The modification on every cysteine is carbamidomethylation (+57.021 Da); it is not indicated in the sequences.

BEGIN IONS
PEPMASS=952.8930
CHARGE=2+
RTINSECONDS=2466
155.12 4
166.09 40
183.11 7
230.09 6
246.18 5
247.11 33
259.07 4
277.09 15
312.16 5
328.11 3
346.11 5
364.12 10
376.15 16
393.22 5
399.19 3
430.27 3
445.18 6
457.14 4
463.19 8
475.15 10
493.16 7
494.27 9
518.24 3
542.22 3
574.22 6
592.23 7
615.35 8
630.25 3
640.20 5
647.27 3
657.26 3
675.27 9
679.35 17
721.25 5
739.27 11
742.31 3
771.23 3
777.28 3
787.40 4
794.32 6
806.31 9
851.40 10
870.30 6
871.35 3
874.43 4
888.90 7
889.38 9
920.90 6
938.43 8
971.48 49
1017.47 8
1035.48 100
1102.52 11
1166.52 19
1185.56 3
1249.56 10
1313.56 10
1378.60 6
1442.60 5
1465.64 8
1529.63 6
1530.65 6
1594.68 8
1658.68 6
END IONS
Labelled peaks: 1035.48 y10 | 971.48 y10-CH4SO | 1166.52 y11 | 679.35 y6 | 1102.52 y11-CH4SO | 739.27 b6 | 851.40 y8 | 494.27 y4 | 938.43 y9 | 1017.47 y10-H2O | 615.35 y6-CH4SO | 920.90 precursor-CH4SO^2+ | 870.30 b7 | 393.22 y3 | 721.25 b6-H2O | 246.18 y2 | 787.40 y8-CH4SO | 874.43 y9-CH4SO | 542.22 internal PSGDGQ | 430.27 y4-CH4SO | 518.24 y10^2+
Best hit: VMESEM[Dioxidation]MPSGDGQTM[Oxidation]VK (75%) / VM[Dioxidation]ESEMMPSGDGQTM[Oxidation]VK (10%)
Too few site-determining ions to place the modification firmly.
Observed mass: 1903.771 Da

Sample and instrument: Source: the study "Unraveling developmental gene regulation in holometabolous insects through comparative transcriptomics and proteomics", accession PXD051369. The specimen is from Bombyx mori. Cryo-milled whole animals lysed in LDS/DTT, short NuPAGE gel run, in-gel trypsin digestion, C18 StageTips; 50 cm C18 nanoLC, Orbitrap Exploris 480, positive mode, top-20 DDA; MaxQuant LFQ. Conditions of this sample: material: whole animal; time: pupa, day 3 post-pupation; stage: pupa. The sample was digested using trypsin. Instrument: Orbitrap Exploris 480, HCD.